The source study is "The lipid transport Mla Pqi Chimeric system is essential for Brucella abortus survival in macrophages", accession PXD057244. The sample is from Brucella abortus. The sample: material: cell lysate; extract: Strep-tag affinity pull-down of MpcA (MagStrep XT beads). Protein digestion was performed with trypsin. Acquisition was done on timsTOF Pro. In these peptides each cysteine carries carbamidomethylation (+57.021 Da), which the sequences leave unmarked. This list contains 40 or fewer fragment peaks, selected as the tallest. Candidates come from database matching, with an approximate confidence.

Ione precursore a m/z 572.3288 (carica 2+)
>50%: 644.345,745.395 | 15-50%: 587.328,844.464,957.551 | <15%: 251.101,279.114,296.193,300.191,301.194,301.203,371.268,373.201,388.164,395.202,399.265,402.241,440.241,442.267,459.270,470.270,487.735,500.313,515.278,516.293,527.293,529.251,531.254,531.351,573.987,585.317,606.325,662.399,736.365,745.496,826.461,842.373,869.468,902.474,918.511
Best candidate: SVLVTGAGGGLGR
Reliability: near certain
Lower-ranked matches: none close
Theoretical neutral mass: 1142.6408 Da | Matched intensity: 68% | Cleavages seen: 8 of 12 | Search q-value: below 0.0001 | From protein: Oxidoreductase, short-chain dehydrogenase/reductase family (BruAb2_0486, Q578M6) | Taxon: Brucella abortus | Neutral mass: 1142.643 Da | Residues the ladder does not order: S1-V2, G10-R13
Explained peaks: [(300.191, "b3"), (371.268, "a4"), (373.201, "y9^2"), (399.265, "b4"), (402.241, "y4"), (459.270, "y5"), (470.270, "y11-H2O^2"), (500.313, "b5"), (516.293, "y6"), (587.328, "y7"), (644.345, "y8"), (745.395, "y9"), (826.461, "y10-H2O"), (844.464, "y10"), (957.551, "y11")]